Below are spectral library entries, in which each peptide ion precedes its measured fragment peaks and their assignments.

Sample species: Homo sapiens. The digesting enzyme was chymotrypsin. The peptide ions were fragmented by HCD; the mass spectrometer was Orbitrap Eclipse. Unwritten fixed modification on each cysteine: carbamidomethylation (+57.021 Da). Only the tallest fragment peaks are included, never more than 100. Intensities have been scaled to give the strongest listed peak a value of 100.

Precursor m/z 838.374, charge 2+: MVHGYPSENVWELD
120.08	11	?
129.10	20	?
130.06	17	?
134.04	13	y1
136.08	14	imm. Y
155.08	5	?
156.08	7	?
159.08	7	?
159.09	68	imm. W
171.11	5	?
171.15	16	?
173.13	5	?
181.57	18	?
183.15	20	?
185.13	10	?
185.16	7	?
187.07	7	?
195.09	11	?
197.13	7	?
199.14	9	?
201.12	11	?
211.14	10	?
215.14	16	?
223.11	6	?
225.12	7	?
227.10	14	?
242.15	5	?
247.13	26	y2
254.15	6	?
263.14	42	?
267.11	5	?
299.10	14	?
312.19	9	?
316.13	28	?
324.13	6	?
358.15	5	int HGY
368.17	16	b3
390.17	8	?
425.20	19	b4
428.17	7	?
436.23	9	?
442.70	7	?
456.22	5	?
465.20	7	?
490.24	10	?
491.24	10	?
508.22	12	b9^2
527.24	9	int PSENV
539.24	7	?
540.23	8	?
557.75	9	b10^2
560.27	16	a5
568.46	5	?
569.25	7	?
572.76	5	?
588.26	47	b5
589.01	6	?
597.24	21	?
638.30	6	?
650.79	7	b11^2
653.32	7	?
654.30	7	?
666.30	5	?
668.31	7	?
682.34	14	?
697.80	5	?
710.33	13	?
713.32	6	?
727.35	10	?
735.85	8	?
739.35	7	?
772.34	5	b7
804.45	5	?
820.43	6	?
829.93	6	?
862.44	7	?
864.92	7	?
884.40	15	?
901.39	21	b8
903.44	7	?
905.36	14	?
906.38	7	?
927.43	7	?
987.44	7	?
1015.43	52	b9
1046.45	7	?
1076.59	7	?
1086.50	17	a10
1114.50	100	b10
1119.53	8	?
1176.52	7	?
1177.53	9	?
1207.59	8	?
1272.58	9	a11
1278.57	21	?
1300.58	28	b11
1301.56	13	?
1320.68	9	?
1331.56	21	?
1429.63	22	b12
Estimated confidence: 0.99

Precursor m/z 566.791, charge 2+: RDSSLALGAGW
120.08	31	?
129.10	53	?
130.07	7	?
132.08	9	?
132.10	15	?
133.04	22	?
136.08	33	?
143.08	7	?
143.12	8	?
150.06	10	?
157.13	9	?
159.08	8	?
159.09	52	imm. W
165.05	14	?
166.09	16	?
171.11	12	?
173.13	31	?
181.57	9	?
182.08	20	?
183.11	6	?
183.15	6	?
185.13	7	?
187.09	6	y1-18
187.14	10	?
188.07	76	?
199.18	27	?
201.12	29	?
205.10	73	y1
215.14	14	?
216.11	19	?
218.06	13	?
221.09	8	?
227.10	6	?
227.17	18	?
228.13	6	?
228.17	11	?
240.14	6	?
242.15	9	int ALG
244.11	11	y2-18
251.10	10	?
262.12	100	y2
270.18	8	?
271.18	7	?
279.13	13	?
284.16	7	?
297.11	7	?
299.17	6	int LGAG
304.18	6	?
333.16	6	y3
335.14	9	?
341.26	6	?
345.16	12	?
353.19	8	?
372.17	11	y4-18
376.19	10	?
382.13	7	?
383.14	33	?
386.72	6	?
390.18	9	y4
400.72	8	b8^2
424.24	6	?
438.21	6	?
453.27	7	?
473.24	9	?
481.25	10	?
495.27	6	?
503.26	6	y5
527.30	7	?
531.29	7	?
538.31	7	?
539.30	18	?
548.29	15	?
557.79	13	precursor-18^2
558.29	16	precursor-18^2 isotope
586.31	8	?
602.33	16	a6
630.32	61	b6
634.32	7	?
635.32	15	?
660.37	15	?
703.33	9	?
715.41	37	a7
743.41	42	b7
774.38	6	?
790.40	12	?
791.41	28	?
792.41	35	?
800.43	59	b8
814.41	12	?
816.41	11	?
843.47	62	a9
870.44	6	?
871.46	78	b9
885.47	6	?
887.46	6	?
900.49	25	a10
904.49	16	?
905.50	35	?
928.49	86	b10
1000.50	8	?
Estimated confidence: 0.99

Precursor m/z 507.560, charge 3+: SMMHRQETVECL
120.08	46	?
129.10	83	?
130.09	20	?
132.10	32	y1
133.04	49	imm. C(cam)
136.07	24	?
143.08	20	?
147.11	35	?
166.09	39	?
170.06	10	?
173.13	19	?
178.05	77	?
181.56	17	?
191.08	28	a2
194.03	11	?
195.09	31	?
199.11	11	?
199.18	18	?
201.12	14	?
210.02	27	?
212.04	55	?
219.08	15	b2
223.11	13	?
226.12	17	?
260.20	24	?
263.10	17	?
274.12	14	y2-18
275.10	11	?
285.16	10	?
292.13	19	y2
386.17	10	b6^2
389.20	12	?
396.19	17	?
417.71	26	?
425.23	14	?
450.69	42	b7^2
453.22	14	?
479.21	15	?
480.22	22	?
492.21	78	b8-18^2
495.58	10	?
497.24	15	?
498.26	11	?
501.22	100	b8^2
514.74	13	?
528.25	10	?
534.32	11	?
536.75	31	?
541.74	25	b9-18^2
546.29	34	?
546.79	39	?
550.75	35	b9^2
595.81	12	?
597.37	12	?
601.27	18	?
615.27	45	b10^2
618.29	13	?
624.29	11	?
628.33	13	?
635.32	14	?
640.25	37	?
641.25	56	?
646.83	16	?
647.33	28	?
652.32	14	?
657.37	14	?
660.36	21	?
663.34	18	?
663.86	14	?
668.41	28	?
703.37	40	?
703.87	84	?
705.36	14	?
706.36	37	?
713.38	11	?
723.36	21	?
725.34	16	?
726.34	28	?
730.38	13	?
731.38	13	?
742.86	15	?
743.36	29	?
751.36	15	?
753.33	25	b6-18
754.34	66	?
796.50	18	?
819.44	28	?
827.37	16	?
834.43	21	?
867.42	28	?
875.46	13	?
876.46	85	?
880.41	11	?
885.50	13	?
900.38	15	b7
905.45	30	?
983.42	14	b8-18
1001.42	21	b8
1100.50	18	b9
1229.53	21	b10
Estimated confidence: 0.99

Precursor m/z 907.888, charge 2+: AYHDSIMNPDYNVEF
120.08	27	imm. F
129.10	35	?
132.10	14	?
136.08	58	imm. Y
136.09	12	?
136.16	8	?
141.05	7	?
141.77	7	?
143.12	9	?
155.08	11	?
159.09	17	?
166.09	26	y1
171.11	13	?
173.13	14	?
181.55	34	?
181.57	29	?
182.08	14	?
183.11	15	?
185.09	14	?
185.16	11	?
186.12	14	?
188.07	11	?
199.11	21	?
199.18	11	?
201.09	9	?
201.12	28	?
204.09	13	?
212.10	11	?
213.09	40	?
214.12	17	?
226.12	16	?
227.10	25	?
227.18	10	?
229.12	21	?
230.11	12	?
240.10	11	?
242.15	21	?
244.09	12	?
244.13	18	?
253.09	11	?
254.15	11	?
277.12	47	y2-18
278.11	18	?
282.18	20	?
298.14	12	?
311.17	12	?
337.16	12	?
343.16	12	?
372.17	26	b3
376.15	19	int PDY
377.18	11	int YNV
381.25	27	?
399.26	20	?
429.23	30	?
480.32	18	?
487.19	22	b4
490.19	45	int NPDY
561.26	11	?
574.23	28	b5
589.26	15	int PDYNV
659.31	21	a6
669.30	28	b6-18
673.33	18	?
687.31	35	b6
761.33	13	?
818.35	34	b7
873.41	12	?
880.51	13	?
887.38	12	?
899.43	17	?
904.41	18	?
932.40	100	b8
1037.49	13	?
1117.55	14	?
1144.49	51	b10
1279.55	15	a11
1291.62	12	?
1307.53	17	b11
1421.61	16	?
Estimated confidence: 0.99

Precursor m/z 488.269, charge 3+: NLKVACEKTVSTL
120.08	27	?
129.10	100	?
131.12	10	?
132.10	73	y1
133.04	11	imm. C(cam)
136.08	38	?
143.08	16	?
143.12	13	?
155.12	10	?
156.08	9	?
160.04	7	?
165.05	24	?
166.09	20	?
169.13	13	?
171.08	7	?
171.11	8	?
173.13	29	?
178.05	31	?
181.56	9	?
182.08	40	?
183.11	15	?
183.15	7	?
187.14	18	?
189.09	7	?
189.12	12	?
197.13	18	?
200.14	70	a2
201.12	14	?
207.11	7	?
215.14	22	y2-18
217.14	19	?
225.12	8	?
226.12	10	?
228.13	24	b2
228.17	7	?
229.15	20	?
233.15	28	y2
240.13	10	?
242.15	15	?
244.13	11	?
253.12	10	?
254.15	7	?
268.17	23	?
279.13	12	?
284.16	18	?
286.18	7	?
325.19	10	?
326.15	12	?
339.21	13	b3-17
356.23	10	b3
357.22	11	?
367.72	13	?
419.00	9	?
437.29	7	b4-18
439.24	14	?
453.28	7	?
455.30	27	b4
460.19	8	int VACE
463.76	8	?
479.28	7	?
482.26	9	precursor-18^3
497.26	8	?
498.27	10	?
513.78	12	b9-18^2
516.28	10	?
522.78	9	b9^2
526.34	18	b5
529.78	8	?
535.35	8	?
543.78	13	?
548.29	8	?
552.35	7	?
553.36	7	?
554.26	14	?
561.79	8	?
579.32	10	?
588.28	8	?
600.32	13	?
611.33	9	?
611.83	10	?
655.31	7	?
665.29	7	?
671.32	7	?
673.36	7	?
674.37	11	?
683.31	39	?
686.37	11	b6
689.34	10	?
731.36	15	?
733.38	33	?
734.43	24	?
759.46	15	?
775.43	13	?
779.39	8	?
787.45	14	?
796.39	10	?
815.42	17	b7
832.44	14	?
844.47	13	?
864.42	15	?
Estimated confidence: 0.99